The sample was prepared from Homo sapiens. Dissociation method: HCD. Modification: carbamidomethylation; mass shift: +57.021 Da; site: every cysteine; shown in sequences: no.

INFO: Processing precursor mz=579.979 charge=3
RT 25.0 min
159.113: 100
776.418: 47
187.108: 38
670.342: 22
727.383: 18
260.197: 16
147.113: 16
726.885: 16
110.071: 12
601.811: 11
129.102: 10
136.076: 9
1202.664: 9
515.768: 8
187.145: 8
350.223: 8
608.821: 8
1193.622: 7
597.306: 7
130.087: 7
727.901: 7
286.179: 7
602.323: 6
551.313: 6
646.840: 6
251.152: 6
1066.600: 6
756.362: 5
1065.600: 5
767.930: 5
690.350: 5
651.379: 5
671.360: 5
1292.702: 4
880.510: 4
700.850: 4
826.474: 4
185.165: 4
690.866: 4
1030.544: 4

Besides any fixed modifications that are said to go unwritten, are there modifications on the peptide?
No, none.

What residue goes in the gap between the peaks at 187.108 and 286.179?
Difference 99.071, in line with valine (V) (residue mass 99.068).

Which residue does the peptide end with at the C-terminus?
That is lysine (K).

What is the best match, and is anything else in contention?
SVVIHHGQTQEYVLK
Est. probability: 99%

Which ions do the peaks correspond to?
159.11	a2
776.42	y13 2+
187.11	b2
670.34	y11 2+
727.38	y12 2+ M+1
260.20	y2
147.11	y1
726.89	y12 2+
110.07	immonium H
601.81	y10 2+
129.10	y1-H2O
136.08	immonium Y
130.09	y1-NH3
286.18	b3
251.15	int IH
651.38	y5

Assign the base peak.
Peak m/z 159.113 -> a2: the first 2 residues (SV), charge 1+, minus CO.

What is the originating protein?
Latent-transforming growth factor beta-binding protein 1 (LTBP1, Q14766), residues 296 to 310.

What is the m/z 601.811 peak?
For m/z 601.811, the assignment is y10 2+: the last 10 residues (HGQTQEYVLK), charge 2+.